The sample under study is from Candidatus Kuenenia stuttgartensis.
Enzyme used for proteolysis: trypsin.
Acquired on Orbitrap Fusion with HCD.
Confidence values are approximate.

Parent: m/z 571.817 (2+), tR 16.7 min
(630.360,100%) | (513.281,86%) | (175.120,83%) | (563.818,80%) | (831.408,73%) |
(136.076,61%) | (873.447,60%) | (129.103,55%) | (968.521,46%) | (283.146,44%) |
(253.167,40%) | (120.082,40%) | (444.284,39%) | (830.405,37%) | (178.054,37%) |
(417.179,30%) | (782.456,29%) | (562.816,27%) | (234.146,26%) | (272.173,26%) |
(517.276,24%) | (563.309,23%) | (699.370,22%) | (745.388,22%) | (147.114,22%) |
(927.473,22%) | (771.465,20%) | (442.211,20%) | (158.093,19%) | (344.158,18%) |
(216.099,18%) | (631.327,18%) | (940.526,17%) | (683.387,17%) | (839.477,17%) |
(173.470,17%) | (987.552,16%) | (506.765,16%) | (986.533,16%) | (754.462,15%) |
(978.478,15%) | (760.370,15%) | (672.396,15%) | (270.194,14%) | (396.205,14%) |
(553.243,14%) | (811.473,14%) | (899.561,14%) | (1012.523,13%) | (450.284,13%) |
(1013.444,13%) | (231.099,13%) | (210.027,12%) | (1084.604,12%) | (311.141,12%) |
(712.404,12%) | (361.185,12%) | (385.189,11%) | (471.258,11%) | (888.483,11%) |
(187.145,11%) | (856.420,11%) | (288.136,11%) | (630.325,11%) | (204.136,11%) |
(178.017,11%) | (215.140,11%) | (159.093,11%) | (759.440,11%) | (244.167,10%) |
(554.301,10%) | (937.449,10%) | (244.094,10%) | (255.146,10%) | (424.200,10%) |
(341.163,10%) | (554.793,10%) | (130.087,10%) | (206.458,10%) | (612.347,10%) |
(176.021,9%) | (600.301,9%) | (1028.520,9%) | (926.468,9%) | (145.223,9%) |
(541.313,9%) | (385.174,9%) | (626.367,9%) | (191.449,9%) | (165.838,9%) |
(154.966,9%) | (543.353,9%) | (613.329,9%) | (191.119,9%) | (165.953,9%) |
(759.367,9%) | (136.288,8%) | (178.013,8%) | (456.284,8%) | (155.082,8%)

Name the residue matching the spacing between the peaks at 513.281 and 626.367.
Subtraction gives 113.086, which matches the residue mass of leucine or isoleucine (L/I) (113.084).

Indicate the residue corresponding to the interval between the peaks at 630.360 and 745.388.
gap=115.028; residue=aspartate (D); residue mass=115.027

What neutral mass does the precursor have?
1141.619 Da, obtained as 2 × (m/z − 1.00728).

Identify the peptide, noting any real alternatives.
LRQDLGVGER (firm)

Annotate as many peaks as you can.
y6 630.360 | b4 513.281 | y1 175.120 | y8 873.447 | b9 968.521 | b2-17 253.167 | b7 782.456 | precursor-18(2+) 562.816 | y5 517.276 | precursor-17(2+) 563.309 | y7 745.388 | y1-17 158.093 | y3-17 344.158 | a9 940.526 | b6 683.387 | b8 839.477 | y9-17(2+) 506.765 | a7 754.462 | b2 270.194 | y9-17 1012.523 | y3 361.185 | y8-17 856.420 | y6-18 612.347 | b5 626.367 | y6-17 613.329